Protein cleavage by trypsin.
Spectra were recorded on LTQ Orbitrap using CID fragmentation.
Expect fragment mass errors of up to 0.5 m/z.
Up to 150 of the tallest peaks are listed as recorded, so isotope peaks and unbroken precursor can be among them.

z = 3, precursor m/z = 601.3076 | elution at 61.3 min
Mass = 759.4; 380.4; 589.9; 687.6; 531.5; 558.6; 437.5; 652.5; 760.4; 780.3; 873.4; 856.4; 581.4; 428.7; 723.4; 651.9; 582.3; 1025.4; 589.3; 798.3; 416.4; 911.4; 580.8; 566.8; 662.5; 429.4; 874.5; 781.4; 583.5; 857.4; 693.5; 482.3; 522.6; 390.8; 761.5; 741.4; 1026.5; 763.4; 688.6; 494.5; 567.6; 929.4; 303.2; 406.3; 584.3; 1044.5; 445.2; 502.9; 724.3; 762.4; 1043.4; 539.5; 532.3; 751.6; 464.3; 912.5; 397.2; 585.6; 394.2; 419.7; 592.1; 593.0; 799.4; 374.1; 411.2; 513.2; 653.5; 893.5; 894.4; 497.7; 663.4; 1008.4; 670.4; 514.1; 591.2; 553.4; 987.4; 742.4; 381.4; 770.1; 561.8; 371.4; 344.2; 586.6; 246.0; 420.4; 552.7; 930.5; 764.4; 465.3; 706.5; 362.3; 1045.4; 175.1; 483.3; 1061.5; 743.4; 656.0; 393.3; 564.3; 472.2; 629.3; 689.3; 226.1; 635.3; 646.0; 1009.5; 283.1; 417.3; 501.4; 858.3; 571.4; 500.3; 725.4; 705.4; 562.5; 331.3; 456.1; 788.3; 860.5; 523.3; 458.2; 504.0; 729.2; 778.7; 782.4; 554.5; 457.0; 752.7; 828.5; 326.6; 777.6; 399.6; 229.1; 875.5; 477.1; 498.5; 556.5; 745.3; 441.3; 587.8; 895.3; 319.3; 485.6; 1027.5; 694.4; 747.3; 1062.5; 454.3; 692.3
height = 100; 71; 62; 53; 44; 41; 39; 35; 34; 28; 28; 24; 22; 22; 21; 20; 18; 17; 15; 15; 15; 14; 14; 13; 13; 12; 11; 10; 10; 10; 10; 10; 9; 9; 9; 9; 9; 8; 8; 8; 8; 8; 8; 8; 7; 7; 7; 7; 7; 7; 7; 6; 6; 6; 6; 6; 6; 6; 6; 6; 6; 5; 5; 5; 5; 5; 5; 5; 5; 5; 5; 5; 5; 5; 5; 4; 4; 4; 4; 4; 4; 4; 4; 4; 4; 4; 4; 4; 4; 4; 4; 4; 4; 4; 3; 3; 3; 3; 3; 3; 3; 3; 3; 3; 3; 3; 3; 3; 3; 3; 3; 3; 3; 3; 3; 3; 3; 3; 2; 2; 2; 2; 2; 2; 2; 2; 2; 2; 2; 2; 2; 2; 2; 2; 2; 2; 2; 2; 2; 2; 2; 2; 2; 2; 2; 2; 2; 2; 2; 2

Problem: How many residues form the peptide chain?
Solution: 17 amino acid residues.

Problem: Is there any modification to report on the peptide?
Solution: None.

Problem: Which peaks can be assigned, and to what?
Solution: 175.1 = y1, 303.2 = y2, 416.4 = y3, 662.5 = y5, 759.4 = y6, 380.4 = y6++, 873.4 = y7, 437.5 = y7++, 1061.5 = y9, 566.8 = y10++, 651.9 = y12++, 687.6 = y13++, 558.6 = y16+++, 429.4 = b4, 500.3 = b5, 670.4 = b7, 798.3 = b9, 929.4 = b10, 856.4 = y7-NH3, 482.3 = b5-H2O, 581.4 = b6-H2O, 723.4 = b8-H2O, 390.8 = b9-H2O++, 911.4 = b10-H2O, 1025.4 = b11-H2O, 522.6 = b11++ or y9-H2O++, 531.5 = y4 or y9++, 417.3 = y3 M+1, 663.4 = y5 M+1, 724.3 = b8-H2O M+1, 760.4 = y6 M+1, 799.4 = b9 M+1, 857.4 = y7-NH3 M+1, 874.5 = y7 M+1, 912.5 = b10-H2O M+1, 930.5 = b10 M+1, 1026.5 = b11-H2O M+1, 1062.5 = y9 M+1

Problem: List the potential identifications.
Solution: EGNKAVAAGMNPMDLKR
P(correct): 99%
Not ruled out: none in contention

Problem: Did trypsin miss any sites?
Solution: 2 found, after K4 and K16.